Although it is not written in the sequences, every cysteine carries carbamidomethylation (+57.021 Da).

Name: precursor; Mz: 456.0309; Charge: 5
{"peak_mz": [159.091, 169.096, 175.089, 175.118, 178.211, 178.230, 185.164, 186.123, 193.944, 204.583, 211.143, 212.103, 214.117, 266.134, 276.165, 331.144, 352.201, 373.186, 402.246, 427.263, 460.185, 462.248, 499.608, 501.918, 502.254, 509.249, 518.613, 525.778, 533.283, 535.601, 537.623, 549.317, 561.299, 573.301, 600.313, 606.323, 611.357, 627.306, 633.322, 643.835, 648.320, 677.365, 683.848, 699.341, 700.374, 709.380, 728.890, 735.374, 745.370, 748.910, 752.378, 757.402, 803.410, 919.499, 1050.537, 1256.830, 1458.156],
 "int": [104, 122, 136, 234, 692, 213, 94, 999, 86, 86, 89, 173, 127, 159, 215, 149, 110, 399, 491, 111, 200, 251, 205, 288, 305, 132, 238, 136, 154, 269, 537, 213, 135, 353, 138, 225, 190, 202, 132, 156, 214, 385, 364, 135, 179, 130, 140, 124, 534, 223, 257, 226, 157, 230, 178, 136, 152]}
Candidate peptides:
* MAQEVLTHLK(gg)EHPDAWTR - 0.99
Modifications: a diglycine remnant of ubiquitin on K10 | Monoisotopic mass: 2275.1168 Da | Precursor mass error: +0.6 ppm | Matched intensity: 39% | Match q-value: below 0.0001 | Organism: Homo sapiens | Residues the ladder does not order: M1-Q3, K10-H12
Marked peaks:
159.09 immonium W
175.09 a2
175.12 y1
276.17 y2
331.14 b3
352.20 internal LTH
373.19 y6^2
460.19 b4
462.25 y3
501.92 y11^3
502.25 y11^3 iso1
509.25 internal K(gg)EH
533.28 y4
535.60 y12^3
573.30 y13^3
606.32 y14^3
627.31 y9^2
648.32 y5
683.85 y10^2
745.37 y6
752.38 y11^2

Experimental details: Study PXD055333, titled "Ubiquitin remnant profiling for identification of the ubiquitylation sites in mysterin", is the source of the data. Sample: Homo sapiens. Conditions of this sample: strain: HEK293T; material: cells; genotype: mysterin ATPase mutant (K2426A/K2775A) overexpression; extract: K-ε-GG ubiquitin remnant peptide enrichment. The peptides result from digestion with trypsin. Spectra were acquired by HCD fragmentation; the instrument was Orbitrap Fusion Lumos.